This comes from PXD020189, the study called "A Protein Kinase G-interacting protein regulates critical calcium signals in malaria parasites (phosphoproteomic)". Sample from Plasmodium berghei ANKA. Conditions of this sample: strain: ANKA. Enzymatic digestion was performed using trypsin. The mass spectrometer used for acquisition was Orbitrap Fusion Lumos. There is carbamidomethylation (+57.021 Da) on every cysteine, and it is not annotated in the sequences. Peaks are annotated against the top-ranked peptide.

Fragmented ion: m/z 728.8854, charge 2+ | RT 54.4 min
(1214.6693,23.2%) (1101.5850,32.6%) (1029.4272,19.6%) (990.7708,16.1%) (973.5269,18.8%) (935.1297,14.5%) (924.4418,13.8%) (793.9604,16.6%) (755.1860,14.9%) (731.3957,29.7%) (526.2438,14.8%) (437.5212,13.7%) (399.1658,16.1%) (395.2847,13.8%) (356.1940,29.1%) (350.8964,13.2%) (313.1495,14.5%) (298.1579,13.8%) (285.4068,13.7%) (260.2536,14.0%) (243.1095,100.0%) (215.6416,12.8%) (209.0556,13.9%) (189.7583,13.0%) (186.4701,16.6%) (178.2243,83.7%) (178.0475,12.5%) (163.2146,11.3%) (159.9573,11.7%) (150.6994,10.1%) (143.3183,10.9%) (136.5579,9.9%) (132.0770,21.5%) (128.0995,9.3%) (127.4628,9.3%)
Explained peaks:
731.3957,y(6)
973.5269,y(8) +EI
1101.5850,y(9) +Q
1214.6693,y(10) +I
243.1095,b(2) +NQ
356.1940,b(3) +I
Top candidate: NQIQEIENVELK (prob. 90%)
Modified residues: none; Formula: C62H105N17O23; Monoisotopic mass: 1455.7569 Da; Intensity explained: 33%; Backbone bonds with an ion: 4 of 11; Source protein: Uncharacterized protein (PBANKA_0927200, A0A509AJW9); Observed mass: 1455.756 Da; Order not fixed by the main ion series: N1-Q2, E5-I6, E7-K12